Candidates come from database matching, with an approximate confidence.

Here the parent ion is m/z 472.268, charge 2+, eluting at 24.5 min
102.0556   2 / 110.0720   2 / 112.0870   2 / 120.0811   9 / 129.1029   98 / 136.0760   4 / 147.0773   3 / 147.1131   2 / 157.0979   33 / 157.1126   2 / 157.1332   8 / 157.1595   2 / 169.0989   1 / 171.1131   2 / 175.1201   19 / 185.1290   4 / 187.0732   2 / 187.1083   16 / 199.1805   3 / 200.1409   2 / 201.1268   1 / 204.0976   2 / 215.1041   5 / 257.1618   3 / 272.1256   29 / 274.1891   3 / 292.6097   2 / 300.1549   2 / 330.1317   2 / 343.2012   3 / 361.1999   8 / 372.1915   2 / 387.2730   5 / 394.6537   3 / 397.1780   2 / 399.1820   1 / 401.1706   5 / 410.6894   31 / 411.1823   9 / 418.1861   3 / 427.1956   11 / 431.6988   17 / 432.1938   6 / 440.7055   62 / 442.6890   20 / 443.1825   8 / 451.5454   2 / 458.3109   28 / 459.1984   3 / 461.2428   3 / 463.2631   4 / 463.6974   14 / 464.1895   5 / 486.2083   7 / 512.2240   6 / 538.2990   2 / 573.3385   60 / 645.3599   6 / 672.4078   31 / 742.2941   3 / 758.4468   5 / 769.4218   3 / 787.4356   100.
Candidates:
1) GVDVDAIVR, 99%
Elemental formula: C40H70N12O14
Cleavages seen: 7 of 8
Protein: 23S rRNA (Guanosine(2251)-2'-O)-methyltransferase RlmB (C3Y92_03130, A0A4P6HQK9)
Protein positions: 29-37
Measured neutral mass: 942.521 Da
Order taken from the database: G1-V2
Peak assignments:
102.0556   2 "unassigned" / 110.0720   2 "unassigned" / 112.0870   2 "immonium R-NH3" / 120.0811   9 "unassigned" / 129.1029   98 "a2" / 136.0760   4 "unassigned" / 147.0773   3 "unassigned" / 147.1131   2 "unassigned" / 157.0979   33 "b2" / 157.1126   2 "unassigned" / 157.1332   8 "internal-AI-CO" / 157.1595   2 "unassigned" / 169.0989   1 "unassigned" / 171.1131   2 "unassigned" / 175.1201   19 "y1" / 185.1290   4 "internal-AI" / 187.0732   2 "internal-DA" / 187.1083   16 "internal-VD-CO" / 199.1805   3 "unassigned" / 200.1409   2 "unassigned" / 201.1268   1 "unassigned" / 204.0976   2 "unassigned" / 215.1041   5 "internal-VD" / 257.1618   3 "y2-NH3" / 272.1256   29 "b3" / 274.1891   3 "y2" / 292.6097   2 "unassigned" / 300.1549   2 "internal-DAI" / 330.1317   2 "internal-DVD" / 343.2012   3 "unassigned" / 361.1999   8 "unassigned" / 372.1915   2 "unassigned" / 387.2730   5 "y3" / 394.6537   3 "unassigned" / 397.1780   2 "unassigned" / 399.1820   1 "unassigned" / 401.1706   5 "internal-DVDA" / 410.6894   31 "unassigned" / 411.1823   9 "unassigned" / 418.1861   3 "unassigned" / 427.1956   11 "unassigned" / 431.6988   17 "unassigned" / 432.1938   6 "unassigned" / 440.7055   62 "unassigned" / 442.6890   20 "unassigned" / 443.1825   8 "unassigned" / 451.5454   2 "unassigned" / 458.3109   28 "y4" / 459.1984   3 "unassigned" / 461.2428   3 "unassigned" / 463.2631   4 "prec-H2O++" / 463.6974   14 "unassigned" / 464.1895   5 "unassigned" / 486.2083   7 "unassigned" / 512.2240   6 "unassigned" / 538.2990   2 "unassigned" / 573.3385   60 "y5" / 645.3599   6 "unassigned" / 672.4078   31 "y6" / 742.2941   3 "unassigned" / 758.4468   5 "unassigned" / 769.4218   3 "unassigned" / 787.4356   100 "y7".

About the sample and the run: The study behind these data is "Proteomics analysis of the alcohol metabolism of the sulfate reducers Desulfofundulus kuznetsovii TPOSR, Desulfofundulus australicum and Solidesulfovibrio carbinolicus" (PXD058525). Experimental condition: material: cells; genotype: wild type; treatment: electron donor: methanol; dose: 20 mM; medium: sulfate basal medium with cobalt and vitamin B12; time: mid-exponential phase. Proteins were digested with trypsin. Instrument used: Orbitrap Exploris 480. Fragmentation used: HCD.